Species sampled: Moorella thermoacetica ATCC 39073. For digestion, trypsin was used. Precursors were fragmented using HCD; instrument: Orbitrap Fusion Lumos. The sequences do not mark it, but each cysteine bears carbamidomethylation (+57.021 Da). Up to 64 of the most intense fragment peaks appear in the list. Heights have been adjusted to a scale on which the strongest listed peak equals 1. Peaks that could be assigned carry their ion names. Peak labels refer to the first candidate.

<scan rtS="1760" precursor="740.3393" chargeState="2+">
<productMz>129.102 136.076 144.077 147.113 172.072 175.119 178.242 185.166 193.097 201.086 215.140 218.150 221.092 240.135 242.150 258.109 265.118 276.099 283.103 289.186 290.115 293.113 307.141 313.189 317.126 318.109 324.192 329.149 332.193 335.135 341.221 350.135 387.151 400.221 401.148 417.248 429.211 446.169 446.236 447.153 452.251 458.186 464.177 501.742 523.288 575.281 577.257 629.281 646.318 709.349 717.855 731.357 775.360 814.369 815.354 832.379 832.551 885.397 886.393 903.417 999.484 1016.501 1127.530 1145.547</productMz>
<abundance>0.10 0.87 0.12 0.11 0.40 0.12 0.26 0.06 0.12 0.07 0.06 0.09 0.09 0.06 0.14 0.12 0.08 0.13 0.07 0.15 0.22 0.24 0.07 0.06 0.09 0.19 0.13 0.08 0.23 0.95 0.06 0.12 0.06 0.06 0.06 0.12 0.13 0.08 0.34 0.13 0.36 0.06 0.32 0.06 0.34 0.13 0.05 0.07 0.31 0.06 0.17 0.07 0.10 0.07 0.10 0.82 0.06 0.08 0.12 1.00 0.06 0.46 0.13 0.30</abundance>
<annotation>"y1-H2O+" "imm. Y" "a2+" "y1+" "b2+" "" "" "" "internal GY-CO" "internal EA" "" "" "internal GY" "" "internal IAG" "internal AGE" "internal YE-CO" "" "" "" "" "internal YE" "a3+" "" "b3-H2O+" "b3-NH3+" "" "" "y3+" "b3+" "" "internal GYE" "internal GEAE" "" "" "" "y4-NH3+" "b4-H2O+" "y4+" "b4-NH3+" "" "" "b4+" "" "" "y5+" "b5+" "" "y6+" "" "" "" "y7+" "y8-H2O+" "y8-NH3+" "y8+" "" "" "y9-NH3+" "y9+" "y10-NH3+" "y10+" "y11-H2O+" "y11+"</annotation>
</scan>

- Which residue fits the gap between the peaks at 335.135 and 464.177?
  Subtraction gives 129.042, which matches the residue mass of glutamate (E) (129.043).

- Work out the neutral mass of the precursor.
  The value is 1478.664 Da, the product of (m/z − 1.00728) and 2.

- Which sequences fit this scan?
  NGYEIAGEAENGQK, probability 99%

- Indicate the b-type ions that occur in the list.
  b2, b3, b4 and b5.